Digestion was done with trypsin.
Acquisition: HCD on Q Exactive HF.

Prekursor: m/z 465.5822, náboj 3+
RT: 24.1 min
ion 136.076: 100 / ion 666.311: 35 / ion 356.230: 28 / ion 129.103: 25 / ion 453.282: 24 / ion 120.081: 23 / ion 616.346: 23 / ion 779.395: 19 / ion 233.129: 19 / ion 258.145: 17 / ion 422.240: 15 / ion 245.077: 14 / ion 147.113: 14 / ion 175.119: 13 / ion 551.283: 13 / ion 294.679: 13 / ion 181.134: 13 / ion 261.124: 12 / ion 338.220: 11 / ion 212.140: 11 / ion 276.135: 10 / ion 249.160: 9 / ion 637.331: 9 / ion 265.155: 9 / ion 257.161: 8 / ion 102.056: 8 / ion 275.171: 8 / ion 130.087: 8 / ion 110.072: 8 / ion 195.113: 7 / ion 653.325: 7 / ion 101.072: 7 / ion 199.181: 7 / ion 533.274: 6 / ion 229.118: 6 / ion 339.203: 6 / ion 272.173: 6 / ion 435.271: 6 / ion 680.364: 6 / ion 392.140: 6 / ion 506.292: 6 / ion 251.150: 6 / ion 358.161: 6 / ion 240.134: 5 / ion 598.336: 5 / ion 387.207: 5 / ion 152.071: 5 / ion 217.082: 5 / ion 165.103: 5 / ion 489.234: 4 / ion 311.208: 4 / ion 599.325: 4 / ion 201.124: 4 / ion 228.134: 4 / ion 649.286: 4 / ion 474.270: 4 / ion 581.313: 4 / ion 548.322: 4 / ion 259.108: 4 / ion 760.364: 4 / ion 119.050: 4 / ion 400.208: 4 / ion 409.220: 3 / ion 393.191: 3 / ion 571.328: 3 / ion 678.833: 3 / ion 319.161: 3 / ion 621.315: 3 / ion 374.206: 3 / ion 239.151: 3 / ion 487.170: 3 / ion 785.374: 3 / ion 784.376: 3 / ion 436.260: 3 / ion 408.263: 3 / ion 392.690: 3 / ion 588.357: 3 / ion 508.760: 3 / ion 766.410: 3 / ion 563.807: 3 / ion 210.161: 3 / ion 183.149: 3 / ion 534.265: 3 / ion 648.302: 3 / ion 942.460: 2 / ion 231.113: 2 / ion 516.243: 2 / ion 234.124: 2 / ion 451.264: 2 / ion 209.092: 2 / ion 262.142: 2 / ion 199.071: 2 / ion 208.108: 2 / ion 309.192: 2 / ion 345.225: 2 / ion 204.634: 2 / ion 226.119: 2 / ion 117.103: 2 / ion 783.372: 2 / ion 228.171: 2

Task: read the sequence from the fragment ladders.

The precursor ion (m/z 465.5822, charge 3+) has a neutral mass of 1393.725 Da.

y series from the C-terminal end, starting value H2O + H+ (19.018):
y1 147.113: +128.095 = K
y2 275.171: +128.058 = Q
y3 422.240: +147.069 = F
y4 551.283: +129.043 = E
y5 666.311: +115.028 = D
y6 779.395: +113.084 = L/I
y7 942.460: +163.065 = Y
How far from the last y ion to MH+? 452.27 = residues left unassigned

Take a proton (1.007) as the start and read the b series from the N-terminus:
b2 228.171: +227.164 = a gap that may be K + V (this step gives no order)
b3 356.230: +128.059 = Q
b4 453.282: +97.052 = P
b5 616.346: +163.064 = Y

From these steps alone: [227.164 Da]QPYLDEFQK. L = Leu or Ile.

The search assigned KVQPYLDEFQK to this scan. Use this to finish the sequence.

227.164 Da is KV, whose residues add up to 227.163.
Peptide mass: 1393.724 Da (calculated).

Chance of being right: 0.99
Identified fragments: 147.113 = y1, 275.171 = y2, 422.240 = y3, 551.283 = y4, 666.311 = y5, 779.395 = y6, 942.460 = y7, 228.171 = b2, 356.230 = b3, 453.282 = b4, 616.346 = b5, 129.103 = y1-H2O, 130.087 = y1-NH3, 257.161 = y2-H2O, 258.145 = y2-NH3, 533.274 = y4-H2O, 648.302 = y5-H2O, 649.286 = y5-NH3, 210.161 = b2-H2O, 338.220 = b3-H2O, 339.203 = b3-NH3, 435.271 = b4-H2O, 436.260 = b4-NH3, 598.336 = b5-H2O, 599.325 = b5-NH3, 201.124 = int. LD-CO, 217.082 = int. DE-CO, 226.119 = int. QP, 228.134 = int. VQ, 229.118 = int. LD, 233.129 = int. PY-CO, 245.077 = int. DE, 261.124 = int. PY, 276.135 = int. FQ, 358.161 = int. LDE, 374.206 = int. PYL, 489.234 = int. PYLD, 101.072 = immonium Q, 102.056 = immonium E, 120.081 = immonium F, 136.076 = immonium Y